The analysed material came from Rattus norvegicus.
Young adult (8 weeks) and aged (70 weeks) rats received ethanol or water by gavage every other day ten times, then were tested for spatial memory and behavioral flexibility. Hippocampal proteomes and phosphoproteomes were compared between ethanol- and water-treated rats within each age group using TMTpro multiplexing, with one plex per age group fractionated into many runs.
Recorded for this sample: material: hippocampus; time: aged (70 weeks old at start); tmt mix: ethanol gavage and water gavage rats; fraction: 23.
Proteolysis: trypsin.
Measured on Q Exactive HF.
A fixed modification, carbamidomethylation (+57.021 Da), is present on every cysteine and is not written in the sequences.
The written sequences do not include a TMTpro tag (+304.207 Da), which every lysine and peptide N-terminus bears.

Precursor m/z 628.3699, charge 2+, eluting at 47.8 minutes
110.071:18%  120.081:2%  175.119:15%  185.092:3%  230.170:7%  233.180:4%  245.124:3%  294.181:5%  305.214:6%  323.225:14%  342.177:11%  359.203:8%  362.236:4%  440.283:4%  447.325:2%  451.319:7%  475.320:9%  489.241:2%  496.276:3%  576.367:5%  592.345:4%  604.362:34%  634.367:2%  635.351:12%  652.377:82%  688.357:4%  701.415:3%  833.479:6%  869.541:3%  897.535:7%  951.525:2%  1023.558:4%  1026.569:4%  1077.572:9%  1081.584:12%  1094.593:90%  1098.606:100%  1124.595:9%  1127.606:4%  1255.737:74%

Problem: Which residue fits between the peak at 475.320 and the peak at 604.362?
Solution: gap=129.042; residue=glutamate (E); residue mass=129.043

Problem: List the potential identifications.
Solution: GLEPPVPSR (0.99)

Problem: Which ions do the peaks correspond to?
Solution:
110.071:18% [?]  120.081:2% [?]  175.119:15% [y1+]  185.092:3% [?]  230.170:7% [?]  233.180:4% [?]  245.124:3% [y2-NH3+]  294.181:5% [int PPV]  305.214:6% [tag ion]  323.225:14% [?]  342.177:11% [y3-NH3+]  359.203:8% [y3+]  362.236:4% [b1+]  440.283:4% [?]  447.325:2% [a2+]  451.319:7% [?]  475.320:9% [b2+]  489.241:2% [?]  496.276:3% [?]  576.367:5% [a3+]  592.345:4% [?]  604.362:34% [b3+]  634.367:2% [y6-H2O+]  635.351:12% [y6-NH3+]  652.377:82% [y6+]  688.357:4% [?]  701.415:3% [b4+]  833.479:6% [?]  869.541:3% [a6+]  897.535:7% [b6+]  951.525:2% [?]  1023.558:4% [?]  1026.569:4% [?]  1077.572:9% [?]  1081.584:12% [?]  1094.593:90% [?]  1098.606:100% [?]  1124.595:9% [?]  1127.606:4% [?]  1255.737:74% [precursor+]

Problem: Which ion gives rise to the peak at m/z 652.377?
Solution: m/z 652.377: y6+, the last 6 residues (PPVPSR), charge 1+.

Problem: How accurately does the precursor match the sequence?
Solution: With a calculated m/z of 628.3701, the error comes to -0.3 ppm.

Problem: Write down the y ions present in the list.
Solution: y1, y3 and y6.